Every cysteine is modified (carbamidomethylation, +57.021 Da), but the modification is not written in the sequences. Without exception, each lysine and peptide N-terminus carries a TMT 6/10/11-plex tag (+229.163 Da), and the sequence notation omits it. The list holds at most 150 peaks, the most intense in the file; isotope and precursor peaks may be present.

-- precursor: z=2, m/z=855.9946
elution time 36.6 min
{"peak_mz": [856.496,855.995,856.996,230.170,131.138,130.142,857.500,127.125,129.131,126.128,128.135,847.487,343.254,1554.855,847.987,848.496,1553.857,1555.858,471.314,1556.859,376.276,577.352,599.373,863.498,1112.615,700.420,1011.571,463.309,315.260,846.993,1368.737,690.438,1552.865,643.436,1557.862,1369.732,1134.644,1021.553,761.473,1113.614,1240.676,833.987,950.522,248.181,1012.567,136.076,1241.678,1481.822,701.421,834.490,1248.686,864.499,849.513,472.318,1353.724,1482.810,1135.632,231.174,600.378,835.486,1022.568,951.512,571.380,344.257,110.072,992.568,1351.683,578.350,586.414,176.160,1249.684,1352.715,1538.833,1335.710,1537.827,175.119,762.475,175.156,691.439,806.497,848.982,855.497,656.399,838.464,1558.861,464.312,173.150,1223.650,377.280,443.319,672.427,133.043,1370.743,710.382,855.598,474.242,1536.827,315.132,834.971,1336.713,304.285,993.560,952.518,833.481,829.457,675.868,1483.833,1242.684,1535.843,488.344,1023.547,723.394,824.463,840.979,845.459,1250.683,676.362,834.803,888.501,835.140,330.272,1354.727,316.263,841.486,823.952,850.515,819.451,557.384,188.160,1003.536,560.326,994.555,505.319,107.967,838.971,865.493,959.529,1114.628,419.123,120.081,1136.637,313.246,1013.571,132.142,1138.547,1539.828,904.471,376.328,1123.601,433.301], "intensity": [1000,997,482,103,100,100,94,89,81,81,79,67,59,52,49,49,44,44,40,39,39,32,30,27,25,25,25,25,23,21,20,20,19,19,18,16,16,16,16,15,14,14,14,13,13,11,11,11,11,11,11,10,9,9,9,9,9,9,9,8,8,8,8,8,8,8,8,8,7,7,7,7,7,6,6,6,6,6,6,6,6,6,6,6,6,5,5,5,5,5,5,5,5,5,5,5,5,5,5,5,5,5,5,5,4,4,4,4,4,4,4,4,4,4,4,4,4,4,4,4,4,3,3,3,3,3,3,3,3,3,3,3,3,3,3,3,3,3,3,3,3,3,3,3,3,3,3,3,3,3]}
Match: LQQTYSALNSK
Estimated confidence: 99%
Mods: only the fixed ones; Error: +1.7 ppm; Cleavages seen: 9 of 10; Source protein: IQ motif containing GTPase activating protein 1 (Iqgap1, A0A8I6AJK7); Measured neutral mass: 1709.975 Da
Annotated peaks:
126.128 → reporter
127.125 → reporter
128.135 → reporter
129.131 → reporter
130.142 → reporter
131.138 → reporter
132.142 → reporter isotope
136.076 → imm. Y
230.170 → cleaved tag
231.174 → cleaved tag isotope
315.260 → a1
316.263 → a1 isotope
343.254 → b1
344.257 → b1 isotope
376.276 → y1
377.280 → y1 isotope
443.319 → a2
463.309 → y2
464.312 → y2 isotope
471.314 → b2
472.318 → b2 isotope
560.326 → y3-NH3
571.380 → a3
577.352 → y3
578.350 → y3 isotope
599.373 → b3
600.378 → b3 isotope
672.427 → y4-H2O
675.868 → y10-H2O^2
690.438 → y4
691.439 → y4 isotope
700.420 → b4
701.421 → b4 isotope
761.473 → y5
762.475 → y5 isotope
846.993 → precursor-H2O^2
847.487 → precursor-NH3^2
847.987 → precursor-NH3^2 isotope
848.496 → precursor-NH3^2 2nd isotope
855.995 → precursor^2
856.496 → precursor^2 isotope
856.996 → precursor^2 2nd isotope
857.500 → precursor^2 3rd isotope
950.522 → b6
993.560 → a7
994.555 → a7 isotope
1003.536 → b7-H2O
1011.571 → y7
1012.567 → y7 isotope
1013.571 → y7 2nd isotope
1021.553 → b7
1112.615 → y8
1113.614 → y8 isotope
1134.644 → b8
1223.650 → y9-NH3
1240.676 → y9
1241.678 → y9 isotope
1242.684 → y9 2nd isotope
1248.686 → b9
1249.684 → b9 isotope
1250.683 → b9 2nd isotope
1335.710 → b10
1336.713 → b10 isotope
1368.737 → y10
1369.732 → y10 isotope
1370.743 → y10 2nd isotope

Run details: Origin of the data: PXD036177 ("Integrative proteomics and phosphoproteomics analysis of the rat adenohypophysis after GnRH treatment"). The sample comes from Rattus norvegicus. Experimental condition: material: adenohypophysis; multiplexed conditions: negative control and GnRH (gonadorelin) treated. Digestion was done with trypsin. MS/MS on Q Exactive HF, fragmentation by HCD.